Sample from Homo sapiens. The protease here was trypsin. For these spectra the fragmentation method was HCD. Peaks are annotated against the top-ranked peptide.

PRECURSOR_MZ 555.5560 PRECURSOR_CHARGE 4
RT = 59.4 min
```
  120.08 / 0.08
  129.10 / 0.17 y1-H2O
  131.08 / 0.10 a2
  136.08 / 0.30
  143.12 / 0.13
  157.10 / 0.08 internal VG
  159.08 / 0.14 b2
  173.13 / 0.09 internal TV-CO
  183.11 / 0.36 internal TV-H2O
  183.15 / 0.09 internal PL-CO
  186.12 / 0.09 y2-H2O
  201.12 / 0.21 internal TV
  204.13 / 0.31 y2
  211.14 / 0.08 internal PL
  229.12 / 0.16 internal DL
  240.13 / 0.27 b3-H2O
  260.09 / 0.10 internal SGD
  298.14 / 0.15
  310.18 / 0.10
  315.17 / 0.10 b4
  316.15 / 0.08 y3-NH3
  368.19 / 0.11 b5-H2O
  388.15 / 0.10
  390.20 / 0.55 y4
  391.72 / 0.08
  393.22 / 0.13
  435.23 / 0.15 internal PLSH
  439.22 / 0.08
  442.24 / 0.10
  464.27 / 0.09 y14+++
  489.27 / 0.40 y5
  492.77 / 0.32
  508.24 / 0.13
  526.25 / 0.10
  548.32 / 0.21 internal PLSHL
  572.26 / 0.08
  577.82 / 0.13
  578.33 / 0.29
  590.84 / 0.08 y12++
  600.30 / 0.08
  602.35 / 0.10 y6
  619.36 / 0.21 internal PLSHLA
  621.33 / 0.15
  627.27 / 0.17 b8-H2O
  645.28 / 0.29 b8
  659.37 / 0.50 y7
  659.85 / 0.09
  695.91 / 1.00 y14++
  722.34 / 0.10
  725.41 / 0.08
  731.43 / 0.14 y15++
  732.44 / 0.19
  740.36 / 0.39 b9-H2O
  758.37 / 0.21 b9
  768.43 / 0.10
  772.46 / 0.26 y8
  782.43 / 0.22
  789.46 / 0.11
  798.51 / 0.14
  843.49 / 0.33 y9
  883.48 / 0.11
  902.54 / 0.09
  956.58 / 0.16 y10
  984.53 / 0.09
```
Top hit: GTVGASGDLAPLSHLALGLVGEGK
How sure: very high, 99%
Runners-up: n/a
Formula: C97H163N27O32; Calculated mass: 2218.1957 Da; Mass error: -0.4 ppm; Intensity explained: 67%; From protein: Histidine ammonia-lyase (HAL, P42357); Protein positions: 249-272; Order not shown by the fragments: G1-T2, V3-G4, A5-D8, P11-L12, S13-H14, G21-E22, G23-K24